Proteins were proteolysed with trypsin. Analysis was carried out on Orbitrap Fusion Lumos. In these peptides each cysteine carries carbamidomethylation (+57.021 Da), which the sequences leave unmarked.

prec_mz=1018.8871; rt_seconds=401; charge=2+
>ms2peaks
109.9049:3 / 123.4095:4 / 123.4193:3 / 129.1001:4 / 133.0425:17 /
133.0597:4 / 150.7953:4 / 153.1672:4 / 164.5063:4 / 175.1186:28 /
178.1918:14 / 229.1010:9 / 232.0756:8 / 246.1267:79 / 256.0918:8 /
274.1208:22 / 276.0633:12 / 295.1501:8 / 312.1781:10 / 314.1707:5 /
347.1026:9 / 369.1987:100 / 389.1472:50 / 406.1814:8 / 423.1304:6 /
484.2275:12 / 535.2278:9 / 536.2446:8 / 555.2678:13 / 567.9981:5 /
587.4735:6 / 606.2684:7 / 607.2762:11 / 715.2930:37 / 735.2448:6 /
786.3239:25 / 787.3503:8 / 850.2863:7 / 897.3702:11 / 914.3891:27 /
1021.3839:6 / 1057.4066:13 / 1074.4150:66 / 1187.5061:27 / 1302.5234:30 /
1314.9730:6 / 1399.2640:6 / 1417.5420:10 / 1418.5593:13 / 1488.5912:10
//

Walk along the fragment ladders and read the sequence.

In neutral form, the 2+ precursor at m/z 1018.8871 has a mass of 2035.760 Da.

y fragments, read from the C-terminus, starting with one water and one proton (19.018):
y1 175.1186: +156.1008 = R
y2 312.1781: +137.0595 = H
y3 369.1987: +57.0206 = G
y4 484.2275: +115.0288 = D
y5 555.2678: +71.0403 = A
y6 715.2930: +160.0252 = C(+57.02)
y7 786.3239: +71.0309 = A
y8 914.3891: +128.0652 = Q
y9 1074.4150: +160.0259 = C(+57.02)
y10 1187.5061: +113.0911 = L/I
y11 1302.5234: +115.0173 = D
y12 1417.5420: +115.0186 = D
y13 1488.5912: +71.0492 = A
Last y -> MH+ (whole peptide): 548.18 = an unassigned stretch

b series, reading in from the N-terminus, initial value a proton (1.007):
b2 274.1208: +273.1135 = maybe C(+57.02) + L/I, or S + W; order not shown
b3 389.1472: +115.0264 = D
b? 735.2448: +346.0976 = maybe C(+57.02) + W; order not shown
b? 850.2863: +115.0415 = D

Across the two ladders, b 389.1472 to the complement of y 1488.5912: 160.04 = C(+57.02)

Sequence with mass gaps: [gap 273.1135]DCADDLCQACADGHR. I and L are not distinguished.

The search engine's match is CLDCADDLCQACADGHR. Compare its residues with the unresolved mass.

273.1135: C(cam)L, 273.115 by calculation
Peptide mass: 2035.760 Da (calculated).

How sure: almost certain, 99%
Peak assignments: [(133.0425, "a1"), (175.1186, "y1"), (232.0756, "int. CA"), (246.1267, "a2"), (274.1208, "b2"), (276.0633, "int. DC"), (295.1501, "y2-NH3"), (312.1781, "y2"), (347.1026, "int. DCA"), (369.1987, "y3"), (389.1472, "b3"), (484.2275, "y4"), (555.2678, "y5"), (715.2930, "y6"), (735.2448, "b6"), (786.3239, "y7"), (850.2863, "b7"), (897.3702, "y8-NH3"), (914.3891, "y8"), (1057.4066, "y9-NH3"), (1074.4150, "y9"), (1187.5061, "y10"), (1302.5234, "y11"), (1417.5420, "y12"), (1488.5912, "y13")]